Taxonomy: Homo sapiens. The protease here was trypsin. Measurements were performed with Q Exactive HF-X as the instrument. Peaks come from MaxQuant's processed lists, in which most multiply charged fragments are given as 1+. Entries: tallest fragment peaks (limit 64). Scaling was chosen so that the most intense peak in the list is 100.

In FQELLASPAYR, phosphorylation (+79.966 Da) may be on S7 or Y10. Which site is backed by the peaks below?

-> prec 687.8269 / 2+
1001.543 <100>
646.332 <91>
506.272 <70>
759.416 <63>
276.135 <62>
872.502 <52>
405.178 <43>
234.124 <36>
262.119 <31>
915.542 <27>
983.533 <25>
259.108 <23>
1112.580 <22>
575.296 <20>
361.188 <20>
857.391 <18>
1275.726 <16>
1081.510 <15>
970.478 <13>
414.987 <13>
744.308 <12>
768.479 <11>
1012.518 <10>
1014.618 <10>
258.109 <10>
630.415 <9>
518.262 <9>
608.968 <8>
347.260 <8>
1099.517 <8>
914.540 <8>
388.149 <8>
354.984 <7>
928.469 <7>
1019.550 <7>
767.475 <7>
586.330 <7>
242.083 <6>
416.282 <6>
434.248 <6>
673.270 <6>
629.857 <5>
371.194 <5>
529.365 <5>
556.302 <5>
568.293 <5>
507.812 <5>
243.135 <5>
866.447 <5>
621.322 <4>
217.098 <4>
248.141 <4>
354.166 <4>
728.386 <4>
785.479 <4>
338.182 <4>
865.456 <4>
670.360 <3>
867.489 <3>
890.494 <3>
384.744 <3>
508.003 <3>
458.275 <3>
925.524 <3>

S7 accounts for y2 at 338.182 and y4 at 506.272, which Y10 cannot do. It sits on S7: FQELLAS[Phospho]PAYR.

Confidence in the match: 99%
Interpreted peaks: int(EL) (243.14) | a2 (248.14) | int(QE) (258.11) | b2-NH3 (259.11) | b2 (276.14) | y2 (338.18) | int(QEL) (371.19) | b3-NH3 (388.15) | b3 (405.18) | y4 (506.27) | b4 (518.26) | y5-H3PO4 (575.30) | y6-H3PO4 (646.33) | y5 (673.27) | y6 (744.31) | y7-H3PO4 (759.42) | y7 (857.39) | y8-H3PO4 (872.50) | y8 (970.48) | y9-H3PO4 (1001.54) | y9-H2O (1081.51) | y9 (1099.52)